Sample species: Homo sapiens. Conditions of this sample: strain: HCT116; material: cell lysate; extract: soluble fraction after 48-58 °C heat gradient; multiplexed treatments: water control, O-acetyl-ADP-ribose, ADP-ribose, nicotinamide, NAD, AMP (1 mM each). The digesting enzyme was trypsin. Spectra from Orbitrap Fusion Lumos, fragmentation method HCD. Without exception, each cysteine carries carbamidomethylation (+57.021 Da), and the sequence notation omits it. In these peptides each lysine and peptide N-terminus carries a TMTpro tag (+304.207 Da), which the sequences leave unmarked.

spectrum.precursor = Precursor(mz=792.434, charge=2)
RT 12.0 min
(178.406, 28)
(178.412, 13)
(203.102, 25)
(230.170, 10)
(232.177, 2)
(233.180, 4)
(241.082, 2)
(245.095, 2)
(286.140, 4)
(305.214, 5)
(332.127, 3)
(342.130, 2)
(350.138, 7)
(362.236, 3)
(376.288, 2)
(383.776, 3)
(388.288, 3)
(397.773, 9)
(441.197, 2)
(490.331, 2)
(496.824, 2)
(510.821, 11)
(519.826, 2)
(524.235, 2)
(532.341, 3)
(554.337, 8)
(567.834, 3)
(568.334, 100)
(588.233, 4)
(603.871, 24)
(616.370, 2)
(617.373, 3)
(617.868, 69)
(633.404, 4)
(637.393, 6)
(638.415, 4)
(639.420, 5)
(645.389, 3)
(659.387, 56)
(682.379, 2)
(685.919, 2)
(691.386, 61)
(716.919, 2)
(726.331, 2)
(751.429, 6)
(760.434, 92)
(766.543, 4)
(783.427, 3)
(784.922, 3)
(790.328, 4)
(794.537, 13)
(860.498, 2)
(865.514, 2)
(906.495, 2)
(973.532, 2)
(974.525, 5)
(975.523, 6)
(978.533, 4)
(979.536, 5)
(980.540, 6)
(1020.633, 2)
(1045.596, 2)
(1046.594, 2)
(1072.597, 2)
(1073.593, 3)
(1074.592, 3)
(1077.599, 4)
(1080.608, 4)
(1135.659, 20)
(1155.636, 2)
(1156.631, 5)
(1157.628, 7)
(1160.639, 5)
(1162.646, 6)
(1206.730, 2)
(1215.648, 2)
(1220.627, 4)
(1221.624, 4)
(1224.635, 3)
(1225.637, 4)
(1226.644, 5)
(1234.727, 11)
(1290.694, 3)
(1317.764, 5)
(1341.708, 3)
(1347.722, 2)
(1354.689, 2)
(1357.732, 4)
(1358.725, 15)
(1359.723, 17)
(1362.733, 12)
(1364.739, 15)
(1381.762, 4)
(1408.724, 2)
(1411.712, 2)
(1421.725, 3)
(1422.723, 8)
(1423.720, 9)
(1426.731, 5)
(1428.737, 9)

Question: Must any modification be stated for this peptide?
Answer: Yes, specifically oxidation on M7.

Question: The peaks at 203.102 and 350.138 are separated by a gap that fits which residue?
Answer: A gap of 147.036 fits methionine (M) with oxidation, residue mass 147.035.

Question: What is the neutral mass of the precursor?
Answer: Neutral mass: 1582.853 Da; formula: (m/z − 1.00728) × 2.

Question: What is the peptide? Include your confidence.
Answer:
* GKPEDVM[+15.9949]PS [99%]

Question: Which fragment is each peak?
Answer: 203.102 y2, 245.095 internal-M[+15.9949]P, 286.140 y3-64, 305.214 whole tag, 332.127 y3-18, 342.130 internal-PED, 350.138 y3, 362.236 b1, 441.197 internal-PEDV, 510.821 b4^2, 568.334 b5^2, 588.233 internal-PEDVM[+15.9949], 617.868 b6^2, 682.379 b7-18^2, 691.386 b7^2, 726.331 y7-64, 760.434 precursor-64^2, 766.543 a2, 783.427 precursor-18^2, 790.328 y7, 794.537 b2, 1020.633 b4, 1135.659 b5, 1206.730 a6, 1234.727 b6, 1317.764 b7-64, 1364.739 b7-17, 1381.762 b7

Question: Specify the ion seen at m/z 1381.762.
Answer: m/z 1381.762: b7, the first 7 residues (GKPEDVM), charge 1+.